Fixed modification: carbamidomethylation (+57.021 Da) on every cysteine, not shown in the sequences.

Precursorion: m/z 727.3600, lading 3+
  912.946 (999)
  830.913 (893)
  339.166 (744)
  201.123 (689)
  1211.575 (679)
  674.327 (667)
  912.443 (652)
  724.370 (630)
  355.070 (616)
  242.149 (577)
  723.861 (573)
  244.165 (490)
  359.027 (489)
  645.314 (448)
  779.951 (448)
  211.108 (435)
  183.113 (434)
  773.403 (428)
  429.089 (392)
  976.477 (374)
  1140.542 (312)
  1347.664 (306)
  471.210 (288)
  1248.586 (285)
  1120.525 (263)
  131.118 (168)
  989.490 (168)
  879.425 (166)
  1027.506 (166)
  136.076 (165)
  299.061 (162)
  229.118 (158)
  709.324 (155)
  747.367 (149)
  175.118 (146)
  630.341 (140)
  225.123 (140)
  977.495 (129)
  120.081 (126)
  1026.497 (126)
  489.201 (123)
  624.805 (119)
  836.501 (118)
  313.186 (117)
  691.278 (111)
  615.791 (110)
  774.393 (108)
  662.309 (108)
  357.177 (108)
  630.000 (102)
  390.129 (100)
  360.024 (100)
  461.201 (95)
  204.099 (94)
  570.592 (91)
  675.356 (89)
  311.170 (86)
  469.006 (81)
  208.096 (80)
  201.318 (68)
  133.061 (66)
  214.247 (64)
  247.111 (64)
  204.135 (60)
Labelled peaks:
175.12: y1
747.37: y6
989.49: y8
1120.53: y9
1248.59: y10
624.81: y10++
1347.66: y11
674.33: y11++
723.86: y12++
773.40: y13++
830.91: y14++
912.44: y15++
976.48: y16++
229.12: b2
357.18: b3
615.79: y10-H2O++
211.11: b2-H2O
339.17: b3-H2O
201.12: a2
136.08: Imm-Y
912.95: y15++ iso1
Top hit: Q[+0.9840]VQYDVVVQMLEKEEADR
Assignment confidence: 0.99
Theoretical neutral mass: 2179.0467 Da
Error: +5.3 ppm
Matched intensity: 48%
Organism: Homo sapiens
Measured neutral mass: 2179.058 Da

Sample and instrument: Taxonomy: Homo sapiens. Fragmentation = HCD.